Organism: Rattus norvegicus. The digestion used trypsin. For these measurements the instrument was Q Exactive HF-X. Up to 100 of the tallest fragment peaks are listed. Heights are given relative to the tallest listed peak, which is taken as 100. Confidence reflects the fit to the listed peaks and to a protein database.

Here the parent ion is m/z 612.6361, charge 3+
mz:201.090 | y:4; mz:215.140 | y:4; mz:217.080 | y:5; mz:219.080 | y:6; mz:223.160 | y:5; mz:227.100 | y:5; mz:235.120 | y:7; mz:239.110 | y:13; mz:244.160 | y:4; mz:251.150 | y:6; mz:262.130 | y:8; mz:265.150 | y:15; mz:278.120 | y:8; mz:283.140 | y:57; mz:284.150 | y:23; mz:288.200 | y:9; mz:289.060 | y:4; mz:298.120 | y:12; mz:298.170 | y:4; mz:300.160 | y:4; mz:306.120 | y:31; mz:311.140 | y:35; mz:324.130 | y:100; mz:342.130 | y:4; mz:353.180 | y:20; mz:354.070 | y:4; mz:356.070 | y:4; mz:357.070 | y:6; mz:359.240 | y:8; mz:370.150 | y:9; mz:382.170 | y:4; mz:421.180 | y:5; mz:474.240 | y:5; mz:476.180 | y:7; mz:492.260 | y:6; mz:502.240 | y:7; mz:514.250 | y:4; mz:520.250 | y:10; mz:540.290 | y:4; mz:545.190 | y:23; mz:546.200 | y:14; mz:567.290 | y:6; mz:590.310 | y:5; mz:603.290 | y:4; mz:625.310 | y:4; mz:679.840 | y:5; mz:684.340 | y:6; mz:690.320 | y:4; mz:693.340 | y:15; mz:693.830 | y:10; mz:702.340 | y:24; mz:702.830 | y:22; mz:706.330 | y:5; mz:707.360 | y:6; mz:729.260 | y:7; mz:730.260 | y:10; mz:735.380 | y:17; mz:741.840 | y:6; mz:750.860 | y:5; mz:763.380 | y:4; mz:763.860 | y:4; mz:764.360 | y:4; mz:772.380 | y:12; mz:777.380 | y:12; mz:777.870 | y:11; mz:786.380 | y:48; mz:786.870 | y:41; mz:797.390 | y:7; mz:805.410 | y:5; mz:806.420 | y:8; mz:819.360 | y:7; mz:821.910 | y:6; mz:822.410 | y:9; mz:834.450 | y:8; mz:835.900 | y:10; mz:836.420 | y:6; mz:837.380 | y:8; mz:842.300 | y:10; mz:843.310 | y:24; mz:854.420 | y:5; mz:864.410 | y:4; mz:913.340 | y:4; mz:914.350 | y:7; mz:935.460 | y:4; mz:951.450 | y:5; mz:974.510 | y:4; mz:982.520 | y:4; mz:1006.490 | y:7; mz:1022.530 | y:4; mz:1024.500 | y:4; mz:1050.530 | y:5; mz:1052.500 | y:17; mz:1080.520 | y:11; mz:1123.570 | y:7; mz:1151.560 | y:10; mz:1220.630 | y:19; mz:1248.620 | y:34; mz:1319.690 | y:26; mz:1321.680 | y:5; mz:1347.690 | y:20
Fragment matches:
* 265.150 = y2 +VF
* 324.130 = b3 +EGH
* 421.180 = b4 +P
* 520.250 = b5 +V
* 837.380 = b8 +TSE
* 702.340 = b13^2+
* 750.860 = b14^2+ +P
* 786.380 = b15^2+ +A
* 835.900 = b16^2+ +V
* 306.120 = b3-H2O
* 502.240 = b5-H2O
* 603.290 = b6-H2O
* 690.320 = b7-H2O
* 819.360 = b8-H2O
* 693.830 = b13-NH3^2+
* 741.840 = b14-H2O^2+
* 777.380 = b15-H2O^2+
* 777.870 = b15-NH3^2+
* 492.260 = a5
* 514.250 = internal-PVTSE
* 567.290 = internal-PSRPE
Putative peptide: EGHPVTSEPSRPEPAVF, 99%
Chemical formula: C81H122N22O27
Backbone bonds with an ion: 8 of 16
Protein match: Thiosulfate sulfurtransferase (Tst, P24329)
Protein's organism: Rattus norvegicus
Order not shown by the fragments: E1-H3, T6-E8, P9-E13